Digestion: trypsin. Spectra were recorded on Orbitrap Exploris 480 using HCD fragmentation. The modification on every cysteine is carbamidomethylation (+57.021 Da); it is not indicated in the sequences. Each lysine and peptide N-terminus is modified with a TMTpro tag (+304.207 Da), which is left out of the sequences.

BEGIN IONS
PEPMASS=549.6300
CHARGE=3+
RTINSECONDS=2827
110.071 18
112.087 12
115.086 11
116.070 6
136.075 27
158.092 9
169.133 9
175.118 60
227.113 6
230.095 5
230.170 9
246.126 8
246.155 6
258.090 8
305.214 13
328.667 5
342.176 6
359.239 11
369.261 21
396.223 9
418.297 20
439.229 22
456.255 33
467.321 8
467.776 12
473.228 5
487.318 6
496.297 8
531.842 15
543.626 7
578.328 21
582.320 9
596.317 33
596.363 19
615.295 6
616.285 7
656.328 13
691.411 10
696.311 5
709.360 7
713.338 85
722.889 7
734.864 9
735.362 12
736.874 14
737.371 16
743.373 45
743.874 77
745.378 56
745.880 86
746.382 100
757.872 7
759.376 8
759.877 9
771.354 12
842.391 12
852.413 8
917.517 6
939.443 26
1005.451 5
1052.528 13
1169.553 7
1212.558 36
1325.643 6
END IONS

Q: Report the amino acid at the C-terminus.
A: Arginine (R).

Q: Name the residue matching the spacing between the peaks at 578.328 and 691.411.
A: Measured gap 113.083 versus residue mass 113.084: a match to leucine or isoleucine (L/I).

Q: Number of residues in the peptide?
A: Length: 11 residues.

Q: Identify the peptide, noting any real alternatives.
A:
1. LCLSRPCPPSR: very high, 99%

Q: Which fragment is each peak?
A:
  112.087 immonium R-NH3
  158.092 y1-NH3
  175.118 y1
  305.214 whole tag
  342.176 y3-NH3
  418.297 b1
  439.229 y4-NH3
  456.255 y4
  467.776 b5(2+)
  543.626 parent-H2O(3+)
  578.328 b2
  596.317 b7(2+)
  615.295 y10(2+)
  616.285 y5
  691.411 b3
  696.311 y6-NH3
  713.338 y6
  852.413 y7-NH3
  917.517 b5-NH3
  939.443 y8-NH3
  1052.528 y9-NH3
  1212.558 y10-NH3

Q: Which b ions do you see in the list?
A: b1, b2, b3, b5 and b7.

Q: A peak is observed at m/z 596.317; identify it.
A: The peak at m/z 596.317 belongs to b7(2+), i.e. the first 7 residues (LCLSRPC), charge 2+.

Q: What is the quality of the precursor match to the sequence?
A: Against the calculated m/z of 549.6312, the error is -2.1 ppm.

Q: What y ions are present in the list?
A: y1, y4, y5, y6 and y10.